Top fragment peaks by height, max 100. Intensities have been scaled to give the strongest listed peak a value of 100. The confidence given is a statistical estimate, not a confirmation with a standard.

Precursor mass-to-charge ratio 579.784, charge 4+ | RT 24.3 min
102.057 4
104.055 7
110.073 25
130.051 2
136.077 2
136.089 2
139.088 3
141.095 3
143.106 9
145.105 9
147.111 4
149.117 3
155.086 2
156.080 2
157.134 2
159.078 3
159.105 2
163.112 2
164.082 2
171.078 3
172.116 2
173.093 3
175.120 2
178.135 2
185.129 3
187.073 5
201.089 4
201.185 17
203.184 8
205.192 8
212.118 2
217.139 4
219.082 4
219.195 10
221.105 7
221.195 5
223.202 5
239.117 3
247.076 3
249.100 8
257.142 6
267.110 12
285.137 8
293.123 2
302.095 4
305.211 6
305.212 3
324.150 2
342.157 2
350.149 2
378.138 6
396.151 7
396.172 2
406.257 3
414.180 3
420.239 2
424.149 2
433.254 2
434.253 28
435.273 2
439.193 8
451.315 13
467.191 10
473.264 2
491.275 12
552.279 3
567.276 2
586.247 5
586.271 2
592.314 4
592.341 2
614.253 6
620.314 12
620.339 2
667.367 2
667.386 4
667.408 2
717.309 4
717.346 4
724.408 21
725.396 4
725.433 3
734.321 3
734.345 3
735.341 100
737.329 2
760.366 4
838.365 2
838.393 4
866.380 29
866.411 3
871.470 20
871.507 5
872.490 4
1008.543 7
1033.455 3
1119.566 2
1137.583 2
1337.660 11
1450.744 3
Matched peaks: 451.32 (y(1)); 667.39 (y(3)); 724.41 (y(4)); 871.47 (y(5)); 1008.54 (y(6)); 1137.58 (y(7)); 1337.66 (y(9)); 1450.74 (y(10)); 434.25 (b(1)); 491.28 (b(2)); 620.31 (b(3)); 735.34 (b(4)); 866.38 (b(5)); 1119.57 (y(7)-H2O); 717.35 (y(10)-NH3^2); 473.26 (b(2)-H2O); 406.26 (a(1)); 592.31 (a(3)); 302.10 (internal-GED); 378.14 (internal-EEH-H2O); 396.15 (internal-EEH); 104.06 (M immonium); 110.07 (H immonium); 305.21 (whole tag)
Top candidate: [iTRAQ8plex]-EGEDMIAEEHFGSEK[iTRAQ8plex]
Reliability: very strong, 99%
Alternative assignments: none found
Mods: an iTRAQ 8-plex tag on the N-terminus and an iTRAQ 8-plex tag on K15
Elemental formula: C85[13C]14H154N24[15N]2O35S
Monoisotopic mass: 2315.1201 Da
Matched intensity: 53%
Bonds covered: 12 of 14
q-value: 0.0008
Organism: Felis catus

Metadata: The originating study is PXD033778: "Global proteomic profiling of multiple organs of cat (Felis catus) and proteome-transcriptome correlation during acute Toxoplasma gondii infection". The sample comes from Felis catus. Recorded for this sample: time: 7 days post-infection. Protease used: trypsin. Which instrument? TripleTOF 5600.